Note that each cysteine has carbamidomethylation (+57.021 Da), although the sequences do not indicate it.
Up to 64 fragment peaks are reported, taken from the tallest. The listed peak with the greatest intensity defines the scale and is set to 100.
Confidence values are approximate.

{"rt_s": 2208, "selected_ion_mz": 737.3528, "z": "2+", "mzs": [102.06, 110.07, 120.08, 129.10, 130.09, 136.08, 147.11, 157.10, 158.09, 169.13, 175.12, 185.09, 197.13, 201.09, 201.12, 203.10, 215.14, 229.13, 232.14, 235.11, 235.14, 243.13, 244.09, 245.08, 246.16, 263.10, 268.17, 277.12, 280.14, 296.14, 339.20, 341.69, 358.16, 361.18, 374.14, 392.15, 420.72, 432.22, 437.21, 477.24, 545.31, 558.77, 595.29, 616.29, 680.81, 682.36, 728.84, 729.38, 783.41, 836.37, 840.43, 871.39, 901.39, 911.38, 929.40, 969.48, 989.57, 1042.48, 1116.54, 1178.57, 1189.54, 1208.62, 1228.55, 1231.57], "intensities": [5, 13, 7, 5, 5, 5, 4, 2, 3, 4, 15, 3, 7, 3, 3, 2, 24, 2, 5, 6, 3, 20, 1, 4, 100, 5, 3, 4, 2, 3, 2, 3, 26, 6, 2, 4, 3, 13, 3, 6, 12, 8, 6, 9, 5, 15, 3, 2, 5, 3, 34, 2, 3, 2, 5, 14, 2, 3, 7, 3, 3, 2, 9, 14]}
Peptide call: LEDFEGTHIADAR, almost certain
Molecular formula: C63H96N18O23
Monoisotopic mass: 1472.6896 Da
Precursor mass error: +1.0 ppm
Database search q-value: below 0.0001
Protein: DUF4442 domain-containing protein (MXAN_0867, Q1DDZ5)
Position in protein: 162-174
Measured neutral mass: 1472.691 Da
Order not shown by the fragments: none
Peak assignments: 175.12: y1, 246.16: y2, 361.18: y3, 432.22: y4, 545.31: y5, 682.36: y6, 341.69: y6++, 783.41: y7, 840.43: y8, 420.72: y8++, 969.48: y9, 1116.54: y10, 558.77: y10++, 1231.57: y11, 616.29: y11++, 680.81: y12++, 243.13: b2, 358.16: b3, 929.40: b8, 1042.48: b9, 1228.55: b11, 158.09: y1-NH3, 229.13: y2-NH3, 911.38: b8-H2O, 215.14: a2, 728.84: parent-NH3++, 235.11: internal DF-CO, 245.08: internal ED, 263.10: internal DF, 277.12: internal FE, 296.14: internal GTH, 374.14: internal EDF-H2O, 392.15: internal EDF, 437.21: internal HIAD, 102.06: imm E, 110.07: imm H, 120.08: imm F

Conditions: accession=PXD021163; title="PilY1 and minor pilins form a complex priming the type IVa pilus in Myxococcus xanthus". Sample origin: Myxococcus xanthus DK 1622. Sample conditions: strain: DK1622 derivative. Proteolysis: trypsin. Instrument = Q Exactive.